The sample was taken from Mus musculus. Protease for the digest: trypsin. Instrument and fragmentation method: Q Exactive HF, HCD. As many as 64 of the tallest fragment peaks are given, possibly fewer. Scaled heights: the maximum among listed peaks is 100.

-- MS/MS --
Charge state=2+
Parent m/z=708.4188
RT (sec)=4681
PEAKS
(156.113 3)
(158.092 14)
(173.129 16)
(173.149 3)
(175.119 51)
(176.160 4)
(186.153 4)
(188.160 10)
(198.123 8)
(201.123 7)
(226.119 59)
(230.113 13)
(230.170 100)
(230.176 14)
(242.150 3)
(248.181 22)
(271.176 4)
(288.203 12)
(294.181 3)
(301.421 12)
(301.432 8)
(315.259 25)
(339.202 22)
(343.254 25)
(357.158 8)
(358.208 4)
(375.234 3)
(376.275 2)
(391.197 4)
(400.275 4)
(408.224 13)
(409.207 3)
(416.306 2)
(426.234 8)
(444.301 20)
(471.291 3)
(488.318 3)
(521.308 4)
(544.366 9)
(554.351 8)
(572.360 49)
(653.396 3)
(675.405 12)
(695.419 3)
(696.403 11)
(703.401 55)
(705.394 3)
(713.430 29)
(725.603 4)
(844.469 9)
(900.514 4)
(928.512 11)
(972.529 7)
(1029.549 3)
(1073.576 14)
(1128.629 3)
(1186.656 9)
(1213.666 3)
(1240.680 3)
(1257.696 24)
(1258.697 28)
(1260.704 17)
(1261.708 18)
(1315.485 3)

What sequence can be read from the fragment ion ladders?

The neutral mass is 1414.823 Da for the 2+ precursor at m/z 708.4188.

y series from the C-terminal end, starting value H2O + H+ (19.018):
y1 175.119: +156.101 = R
y2 288.203: +113.084 = L/I
y3 375.234: +87.031 = S
y4 488.318: +113.084 = L/I
y6 713.430: +225.112 = a gap that could be P + Q
y7 844.469: +131.039 = M
y8 972.529: +128.060 = Q
y9 1073.576: +101.047 = T
How far from the last y ion to MH+? 342.25 = L/I with the terminal +229.16

b ions, from the N-terminus, starting at a proton (1.007):
b1 343.254: +342.247 = L/I with the terminal +229.16
b2 444.301: +101.047 = T
b3 572.360: +128.059 = Q
b4 703.401: +131.041 = M
b6 928.512: +225.111 = a gap that could be P + Q
b8 1128.629: +200.117 = a gap that could be L/I + S, or T + V
Remainder from the last b ion to MH+ minus water: 269.19 = a gap that could be L/I + R

Reading, N- to C-terminus: [TMT6plex]-LTQM{225.111}LSLR (unresolved stretches are given as masses). Leu and Ile weigh the same, so both are written L.

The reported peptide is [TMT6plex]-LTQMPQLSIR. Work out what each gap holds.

Gap 225.111 -> PQ (225.111)
Whole peptide: calculated 1414.817 Da, measured 1414.823.

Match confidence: 99%
Assignments: 230.170 is tag ion, 226.119 is internal-PQ, 703.401 is b4, 175.119 is y1, 572.360 is b3, 713.430 is y6, 315.259 is a1, 343.254 is b1, 339.202 is internal-PQL, 444.301 is b2, 173.129 is internal-LS-CO, 158.092 is y1-NH3, 1073.576 is y9, 230.113 is internal-TQ, 675.405 is a4, 288.203 is y2, 696.403 is y6-NH3, 928.512 is b6, 544.366 is a3, 844.469 is y7, 357.158 is internal-QMP, 198.123 is internal-PQ-CO, 554.351 is b3-H2O, 426.234 is internal-PQLS, 201.123 is internal-LS, 972.529 is y8, 358.208 is y3-NH3, 900.514 is a6, 271.176 is y2-NH3, 471.291 is y4-NH3, 488.318 is y4, 375.234 is y3, 242.150 is internal-QL, 1128.629 is b8, 695.419 is y6-H2O, 416.306 is a2